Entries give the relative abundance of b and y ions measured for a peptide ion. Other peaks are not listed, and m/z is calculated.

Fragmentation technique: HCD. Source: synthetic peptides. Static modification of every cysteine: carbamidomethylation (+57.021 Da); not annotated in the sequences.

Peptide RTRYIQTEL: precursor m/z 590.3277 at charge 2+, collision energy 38
1023.547/28 y8+
922.499/11 y7+
818.463/9 b6+
690.405/29 b5+
577.320/7 b4+
524.780/100 b8++
512.277/24 y8++
460.259/30 b7++
414.257/11 b3+
409.735/44 b6++
362.192/12 y3+
345.706/21 b5++
289.164/19 b4++
261.145/9 y2+
258.156/6 b2+
132.102/44 y1+

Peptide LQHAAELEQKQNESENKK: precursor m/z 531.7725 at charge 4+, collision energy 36
1104.564/24 y9+
1020.511/8 b9+
976.469/27 y8+
892.452/11 b8+
848.411/41 y7+
837.918/14 y14++
763.410/27 b7+
737.878/16 y12++
734.368/19 y6+
681.336/15 y11++
650.326/100 b6+
628.313/15 y16+++
617.294/10 b16+++
616.815/10 y10++
605.325/75 y5+
552.786/28 y9++
521.283/36 b5+
518.293/25 y4+
450.246/34 b4+
389.251/29 y3+
379.209/47 b3+
325.666/18 b6++
303.166/13 y5++
275.208/23 y2+
242.150/16 b2+
147.113/39 y1+

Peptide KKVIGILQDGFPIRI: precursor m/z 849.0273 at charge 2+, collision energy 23
1440.857/23 y13+
1341.789/34 y12+
1228.705/64 y11+
1199.715/27 b11+
1171.683/12 y10+
1058.599/47 y9+
995.625/63 b9+
945.515/39 y8+
880.598/19 b8+
817.457/25 y7+
784.980/94 y14++
783.480/34 b14++
752.539/30 b7+
702.430/100 y6+
671.398/3 y12++
639.455/45 b6+
526.371/15 b5+
498.340/49 y4+
469.350/63 b4+
356.266/54 b3+
288.203/17 y2+
257.197/49 b2+

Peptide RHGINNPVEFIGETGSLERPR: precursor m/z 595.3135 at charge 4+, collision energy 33
1101.565/4 y10+
1017.522/5 b9+
888.480/5 b8+
843.944/17 y15++
795.418/17 y14++
745.884/100 y13++
735.378/5 b20+++
692.359/53 b6+
681.362/51 y12++
667.852/3 b12++
639.341/4 b11++
607.828/28 y11++
578.316/12 b5+
562.965/4 y15+++
551.286/46 y10++
522.775/3 y9++
509.265/11 b9++
464.273/3 b4+
458.254/10 y8++
444.744/4 b8++
428.273/5 y3+
395.209/23 b7++
346.683/32 b6++
289.662/7 b5++
272.172/5 y2+
175.119/17 y1+

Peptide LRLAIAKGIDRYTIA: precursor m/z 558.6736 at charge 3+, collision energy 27
908.484/94 y8+
851.462/17 y7+
792.983/44 b14++
766.530/19 b7+
738.378/31 y6+
736.441/84 b13++
638.435/100 b6+
623.351/15 y5+
567.398/42 b5+
554.311/16 y10++
526.335/12 b10++
518.793/29 y9++
454.314/7 b4+
412.279/17 b8++
203.139/20 y2+

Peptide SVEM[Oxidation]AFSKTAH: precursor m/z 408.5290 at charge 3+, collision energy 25
908.429/2 y8+
761.394/41 y7+
690.357/27 y6+
568.774/13 y10++
543.289/40 y5+
534.223/1 b5+
519.240/100 y9++
456.257/10 y4+
454.718/28 y8++
381.201/16 y7++
345.682/8 y6++
328.162/13 y3+
316.150/2 b3+
272.148/4 y5++
227.114/8 y2+
187.108/44 b2+
156.077/52 y1+

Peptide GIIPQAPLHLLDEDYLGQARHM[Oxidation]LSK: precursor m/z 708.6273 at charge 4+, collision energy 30
1162.097/9 y20++
1126.578/18 y19++
1043.542/3 y9+
1021.510/6 y17++
952.980/9 y16++
896.438/19 y15++
850.104/100 y22+++
839.896/12 y14++
829.093/29 b22+++
782.383/4 y13++
775.067/20 y20+++
751.388/9 y19+++
717.862/7 y12++
660.348/10 y11++
284.197/13 b3+
234.145/3 y2+
171.113/18 b2+
147.113/4 y1+

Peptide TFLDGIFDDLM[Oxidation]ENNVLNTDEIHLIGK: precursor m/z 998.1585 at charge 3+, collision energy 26
1708.886/3 y15+
1579.844/7 y14+
1465.801/4 y13+
1372.676/42 y24++
1351.758/9 y12+
1316.134/53 y23++
1258.620/34 y22++
1252.690/55 y11+
1230.110/12 y21++
1173.568/100 y20++
1139.605/39 y10+
1100.034/28 y19++
1042.520/19 y18++
1025.563/14 y9+
985.007/10 y17++
928.465/9 y16++
924.515/15 y8+
854.947/7 y15++
809.488/10 y7+
794.408/4 b7+
733.404/2 y13++
680.445/9 y6+
647.340/22 b6+
626.848/8 y11++
570.306/8 y10++
567.361/23 y5+
534.256/19 b5+
477.234/19 b4+
430.302/15 y4+
362.207/13 b3+
317.218/17 y3+
249.123/89 b2+
204.134/27 y2+
147.113/2 y1+